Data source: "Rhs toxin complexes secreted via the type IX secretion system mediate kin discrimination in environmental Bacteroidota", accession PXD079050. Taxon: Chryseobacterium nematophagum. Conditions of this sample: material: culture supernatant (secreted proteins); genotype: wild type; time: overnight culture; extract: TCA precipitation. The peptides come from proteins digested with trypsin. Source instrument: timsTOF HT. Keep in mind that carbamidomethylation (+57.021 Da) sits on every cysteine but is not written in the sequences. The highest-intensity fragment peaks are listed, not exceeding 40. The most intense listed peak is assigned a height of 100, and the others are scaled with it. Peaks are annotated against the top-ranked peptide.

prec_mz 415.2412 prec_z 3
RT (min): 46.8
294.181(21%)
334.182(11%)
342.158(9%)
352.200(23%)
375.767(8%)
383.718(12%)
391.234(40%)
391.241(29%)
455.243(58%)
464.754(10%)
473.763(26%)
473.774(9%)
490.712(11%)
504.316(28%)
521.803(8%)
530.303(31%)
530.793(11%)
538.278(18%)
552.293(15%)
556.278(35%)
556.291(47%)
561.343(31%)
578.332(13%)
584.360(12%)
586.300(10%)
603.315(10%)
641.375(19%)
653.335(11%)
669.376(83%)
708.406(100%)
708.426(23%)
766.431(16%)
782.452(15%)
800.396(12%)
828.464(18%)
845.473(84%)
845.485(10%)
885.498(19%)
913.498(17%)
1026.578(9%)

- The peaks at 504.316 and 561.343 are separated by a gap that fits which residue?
  Delta = 57.027; match: glycine (G) (residue mass 57.021).

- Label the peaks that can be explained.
  294.181  y2
342.158  internal HFG
352.200  internal LTH
391.234  y3
455.243  internal HFGL
464.754  y8-H2O(2+)
473.763  y8(2+)
504.316  y4
530.303  y9(2+)
561.343  y5
578.332  y10-NH3(2+)
708.406  y6
845.473  y7

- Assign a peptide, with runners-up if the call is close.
  ALLTHFGLPFK [fairly high]